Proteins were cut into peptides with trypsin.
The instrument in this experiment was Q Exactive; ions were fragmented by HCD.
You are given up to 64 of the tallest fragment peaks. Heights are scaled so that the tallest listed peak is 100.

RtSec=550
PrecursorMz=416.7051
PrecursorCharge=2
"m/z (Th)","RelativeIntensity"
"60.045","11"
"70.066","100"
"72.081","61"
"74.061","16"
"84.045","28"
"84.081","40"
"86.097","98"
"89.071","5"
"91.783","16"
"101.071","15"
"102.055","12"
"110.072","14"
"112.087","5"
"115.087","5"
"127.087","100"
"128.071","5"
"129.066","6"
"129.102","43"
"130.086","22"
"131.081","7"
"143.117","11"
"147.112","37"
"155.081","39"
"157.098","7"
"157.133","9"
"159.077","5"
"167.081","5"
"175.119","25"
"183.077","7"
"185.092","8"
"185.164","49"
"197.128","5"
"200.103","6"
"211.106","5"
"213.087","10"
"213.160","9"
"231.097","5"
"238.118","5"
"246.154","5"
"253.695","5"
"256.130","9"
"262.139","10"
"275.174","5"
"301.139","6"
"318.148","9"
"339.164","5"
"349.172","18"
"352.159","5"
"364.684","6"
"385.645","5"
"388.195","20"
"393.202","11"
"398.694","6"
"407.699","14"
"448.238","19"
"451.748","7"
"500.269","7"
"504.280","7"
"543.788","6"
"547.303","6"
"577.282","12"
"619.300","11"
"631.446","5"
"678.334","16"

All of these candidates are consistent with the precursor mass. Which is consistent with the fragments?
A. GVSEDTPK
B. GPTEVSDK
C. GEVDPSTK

Answer: B (GPTEVSDK). Match counts for b and y ions: 3 for A, 9 for B and 2 for C.

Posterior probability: 0.99
Identified fragments:
147.11,y1
262.14,y2
349.17,y3
448.24,y4
577.28,y5
678.33,y6
388.20,y7^2
155.08,b2
256.13,b3
129.10,y1-H2O
130.09,y1-NH3
238.12,b3-H2O
127.09,a2
407.70,parent-H2O^2
213.09,int. TE-H2O
231.10,int. TE
60.05,Imm-S
70.07,Imm-P
72.08,Imm-V
74.06,Imm-T
84.05,Imm-E-H2O
84.08,Imm-K-NH3
102.06,Imm-E